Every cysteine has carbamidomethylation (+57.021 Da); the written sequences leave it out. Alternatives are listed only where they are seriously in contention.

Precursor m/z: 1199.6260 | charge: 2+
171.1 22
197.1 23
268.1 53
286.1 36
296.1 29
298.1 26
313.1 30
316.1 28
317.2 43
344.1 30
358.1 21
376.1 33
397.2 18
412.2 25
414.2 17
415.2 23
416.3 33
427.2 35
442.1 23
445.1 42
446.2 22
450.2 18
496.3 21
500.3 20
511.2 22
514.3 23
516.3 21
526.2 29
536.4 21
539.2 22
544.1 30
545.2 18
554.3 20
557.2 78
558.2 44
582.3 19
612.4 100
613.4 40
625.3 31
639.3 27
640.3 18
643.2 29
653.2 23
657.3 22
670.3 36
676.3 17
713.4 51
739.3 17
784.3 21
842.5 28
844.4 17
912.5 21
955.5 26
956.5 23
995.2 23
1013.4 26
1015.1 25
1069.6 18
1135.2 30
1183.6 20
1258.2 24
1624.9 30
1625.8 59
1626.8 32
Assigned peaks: 317.2 y3+; 416.3 y4+; 612.4 y6+; 713.4 y7+; 842.5 y8+; 955.5 y9+; 1183.6 y11+; 657.3 y12++; 1624.9 y15+; 286.1 b3+; 514.3 b5+; 643.2 b6+; 268.1 b3-H2O+; 496.3 b5-H2O+; 625.3 b6-H2O+; 1069.6 b10-NH3+; 171.1 a2+; 613.4 y6+ isotope
Peptide call: VVSLDEMPNTEDILETPVVVAK (very strong)
Modifications: none | Intensity explained: 34% | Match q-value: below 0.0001 | Source protein: Aconitate hydratase B (Tery_0664, Q118H1) | Protein positions: 848-869 | Organism: Trichodesmium erythraeum | Order taken from the database: V1-S3, L4-D5, P8-T10, D12-I13, P17-V18, V20-K22

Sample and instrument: Sample from Trichodesmium erythraeum IMS101. Sample details: strain: IMS101. Protease used: trypsin. Data acquired on Orbitrap Fusion. Low-resolution MS/MS; allow 0.5 m/z on fragment masses.